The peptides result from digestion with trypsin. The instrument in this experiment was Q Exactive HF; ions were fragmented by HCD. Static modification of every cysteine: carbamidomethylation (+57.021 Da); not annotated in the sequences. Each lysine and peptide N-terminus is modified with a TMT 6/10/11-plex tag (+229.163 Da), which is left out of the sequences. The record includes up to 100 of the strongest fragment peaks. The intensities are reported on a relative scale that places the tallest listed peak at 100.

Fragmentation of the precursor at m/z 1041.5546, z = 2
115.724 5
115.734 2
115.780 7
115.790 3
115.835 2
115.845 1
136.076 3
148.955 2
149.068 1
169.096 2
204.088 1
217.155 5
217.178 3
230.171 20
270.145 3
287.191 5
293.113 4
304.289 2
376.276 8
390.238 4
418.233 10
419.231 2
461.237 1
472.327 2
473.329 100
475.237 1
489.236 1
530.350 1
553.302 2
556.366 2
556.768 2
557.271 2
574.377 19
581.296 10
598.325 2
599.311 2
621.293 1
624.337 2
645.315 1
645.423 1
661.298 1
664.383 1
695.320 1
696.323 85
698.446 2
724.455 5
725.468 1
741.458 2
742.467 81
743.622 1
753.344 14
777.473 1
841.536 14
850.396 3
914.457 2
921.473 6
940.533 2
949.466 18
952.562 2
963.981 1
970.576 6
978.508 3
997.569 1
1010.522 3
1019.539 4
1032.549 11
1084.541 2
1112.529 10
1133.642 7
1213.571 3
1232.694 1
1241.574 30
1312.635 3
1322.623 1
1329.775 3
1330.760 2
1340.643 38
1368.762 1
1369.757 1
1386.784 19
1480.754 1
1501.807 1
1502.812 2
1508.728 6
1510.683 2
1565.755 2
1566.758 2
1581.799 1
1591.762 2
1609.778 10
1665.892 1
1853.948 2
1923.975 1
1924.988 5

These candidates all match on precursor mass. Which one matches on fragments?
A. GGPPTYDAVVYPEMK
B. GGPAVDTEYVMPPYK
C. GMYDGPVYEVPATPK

C, that is, GMYDGPVYEVPATPK. b and y ions matched: 2 for A, 2 for B and 22 for C.

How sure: very strong, 99%
Ions assigned: {"y1": 376.28, "y2": 473.33, "y3": 574.38, "y5": 742.47, "y6": 841.54, "y7": 970.58, "y8": 1133.64, "y10": 1329.78, "y11": 1386.78, "y12": 1501.81, "b1": 287.19, "b2": 418.23, "b3": 581.30, "b4": 696.32, "b5": 753.34, "b6": 850.40, "b7": 949.47, "b8": 1112.53, "b9": 1241.57, "b10": 1340.64, "b12": 1508.73, "b13": 1609.78, "y3-H2O": 556.37, "y5-H2O": 724.46, "y7-H2O": 952.56, "y11-H2O": 1368.76, "y11-NH3": 1369.76, "b10-H2O": 1322.62, "b13-H2O": 1591.76, "a2": 390.24, "a3": 553.30, "a7": 921.47, "a8": 1084.54, "a9": 1213.57, "p-H2O 2+": 1032.55, "internal PA": 169.10, "internal PAT": 270.15, "internal YE": 293.11, "internal PVYE": 489.24, "imm Y": 136.08, "tag ion": 230.17, "y12 isotope": 1502.81}